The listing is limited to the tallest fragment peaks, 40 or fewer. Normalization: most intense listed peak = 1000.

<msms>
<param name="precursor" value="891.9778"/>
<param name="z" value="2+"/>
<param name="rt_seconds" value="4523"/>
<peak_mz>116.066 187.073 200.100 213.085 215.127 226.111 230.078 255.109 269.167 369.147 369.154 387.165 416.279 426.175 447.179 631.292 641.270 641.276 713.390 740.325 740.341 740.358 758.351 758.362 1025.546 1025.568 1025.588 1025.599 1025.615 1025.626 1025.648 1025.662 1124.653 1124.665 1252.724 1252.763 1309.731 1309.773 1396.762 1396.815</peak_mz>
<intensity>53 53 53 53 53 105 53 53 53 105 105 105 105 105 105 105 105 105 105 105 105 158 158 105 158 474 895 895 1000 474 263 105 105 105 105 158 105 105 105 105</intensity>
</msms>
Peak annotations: 1025.57 [y11] | 1124.65 [y12 +V] | 1252.72 [y14 +GA] | 1309.73 [y15 +G] | 1396.76 [y16 +S] | 387.17 [b6] | 758.35 [b11] | 369.15 [b6-H2O] | 641.27 [b10-H2O] | 740.34 [b11-H2O]
Ranking: {"GGAGGSSGGAVPGAALAEALGR": "tentative, 60%", "anything else": "tentative, 40%"}
Precursor neutral mass: 1781.941 Da

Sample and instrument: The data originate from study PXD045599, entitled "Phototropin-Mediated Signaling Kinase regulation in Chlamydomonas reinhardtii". Sampled organism(s): Chlamydomonas reinhardtii. Peptides were generated by digestion with trypsin. The instrument used was TripleTOF 5600.